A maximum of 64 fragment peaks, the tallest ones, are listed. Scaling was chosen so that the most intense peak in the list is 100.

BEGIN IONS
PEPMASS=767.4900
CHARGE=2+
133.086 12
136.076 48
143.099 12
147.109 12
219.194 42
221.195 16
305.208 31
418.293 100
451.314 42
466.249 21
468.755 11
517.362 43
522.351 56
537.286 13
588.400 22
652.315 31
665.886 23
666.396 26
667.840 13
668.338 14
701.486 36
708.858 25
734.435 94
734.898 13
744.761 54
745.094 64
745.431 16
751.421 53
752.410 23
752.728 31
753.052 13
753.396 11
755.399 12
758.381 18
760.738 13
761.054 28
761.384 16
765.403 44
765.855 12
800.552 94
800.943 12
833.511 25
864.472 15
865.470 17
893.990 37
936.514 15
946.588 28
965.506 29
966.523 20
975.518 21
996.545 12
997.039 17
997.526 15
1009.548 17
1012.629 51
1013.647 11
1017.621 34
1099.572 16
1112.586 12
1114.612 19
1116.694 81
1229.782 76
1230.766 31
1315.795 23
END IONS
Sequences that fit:
#1 [iTRAQ8plex]-IVALVPDAK[iTRAQ8plex]	firm, 99%
PTMs: an iTRAQ 8-plex tag on the N-terminus and an iTRAQ 8-plex tag on K9
Calculated mass: 1532.9751 Da
Precursor mass error: -6.3 ppm
Backbone bonds with an ion: 7 of 8
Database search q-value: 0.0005
Order not shown by the fragments: P6-D7
Fragment matches: b1 418.293; y1 451.314; b2 517.362; y2 522.351; b3 588.400; b4 701.486; y4 734.435; b5 800.552; y5 833.511; y6 946.588; b7 1012.629; y7 1017.621; y8 1116.694

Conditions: Sample: Phaeodactylum tricornutum. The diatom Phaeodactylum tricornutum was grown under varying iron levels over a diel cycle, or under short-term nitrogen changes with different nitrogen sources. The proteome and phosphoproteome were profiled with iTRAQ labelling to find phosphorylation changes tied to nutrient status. The sample: material: cells. Peptides were generated by digestion with trypsin. Source instrument: LTQ Orbitrap Velos.